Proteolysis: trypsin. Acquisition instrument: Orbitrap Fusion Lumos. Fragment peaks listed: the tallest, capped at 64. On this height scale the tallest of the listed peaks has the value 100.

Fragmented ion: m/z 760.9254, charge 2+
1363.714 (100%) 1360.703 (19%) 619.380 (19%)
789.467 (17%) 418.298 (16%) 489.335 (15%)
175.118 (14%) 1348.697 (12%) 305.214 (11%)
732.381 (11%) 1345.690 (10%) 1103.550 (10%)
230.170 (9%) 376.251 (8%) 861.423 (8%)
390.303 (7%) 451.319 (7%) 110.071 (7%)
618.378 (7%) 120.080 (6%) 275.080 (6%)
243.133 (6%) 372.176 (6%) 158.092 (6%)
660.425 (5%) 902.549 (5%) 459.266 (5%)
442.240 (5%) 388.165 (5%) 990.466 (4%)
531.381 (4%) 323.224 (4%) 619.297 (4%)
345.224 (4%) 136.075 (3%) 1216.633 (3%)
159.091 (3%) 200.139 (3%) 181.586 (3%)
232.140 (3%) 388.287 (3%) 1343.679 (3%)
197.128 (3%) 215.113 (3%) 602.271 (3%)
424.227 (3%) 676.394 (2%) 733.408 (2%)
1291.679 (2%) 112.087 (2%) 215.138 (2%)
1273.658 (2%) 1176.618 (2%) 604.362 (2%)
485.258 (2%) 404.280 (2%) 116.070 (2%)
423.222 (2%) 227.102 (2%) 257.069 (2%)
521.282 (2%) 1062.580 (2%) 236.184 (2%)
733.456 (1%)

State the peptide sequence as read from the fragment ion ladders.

Taking the precursor at m/z 760.9254 with its charge of 2+, we get a neutral mass of 1519.836 Da.

y ladder from the C-terminus, baseline water + proton = 19.018:
y1 175.118: +156.100 = R
y2 232.140: +57.022 = G
y3 345.224: +113.084 = L/I
y4 459.266: +114.042 = N
y5 619.297: +160.031 = C(+57.02)
y6 732.381: +113.084 = L/I
y7 861.423: +129.042 = E
y8 990.466: +129.043 = E
y9 1103.550: +113.084 = L/I
The last y ion falls 417.29 short of MH+, which corresponds to L/I with the terminal +304.21

b series read N-terminus first; origin at a proton (1.007):
b1 418.298: +417.291 = L/I with the terminal +304.21
b2 531.381: +113.083 = L/I
b3 660.425: +129.044 = E
b4 789.467: +129.042 = E
b5 902.549: +113.082 = L/I
b6 1062.580: +160.031 = C(+57.02)
b7 1176.618: +114.038 = N
From the final b ion to the full peptide (MH+, water subtracted): 326.21 = an unassigned stretch

matched_peptide = (+304.21)-LLEEIC(+57.02)NLGR; calculated_mass = 1519.835 Da. Note that the steps do not separate L from I.

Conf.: very high, 99%
Annotation: y1 (175.12), y2 (232.14), y3 (345.22), y4 (459.27), y5 (619.30), y6 (732.38), y7 (861.42), y8 (990.47), y9 (1103.55), b1 (418.30), b2 (531.38), b3 (660.43), b4 (789.47), b5 (902.55), b6 (1062.58), b7 (1176.62), y1-NH3 (158.09), y2-NH3 (215.11), y4-NH3 (442.24), y5-NH3 (602.27), a1 (390.30), internal LEE (372.18), internal IC(+57.02)N (388.17), internal LEEI (485.26), imm R-NH3 (112.09), tag ion (305.21)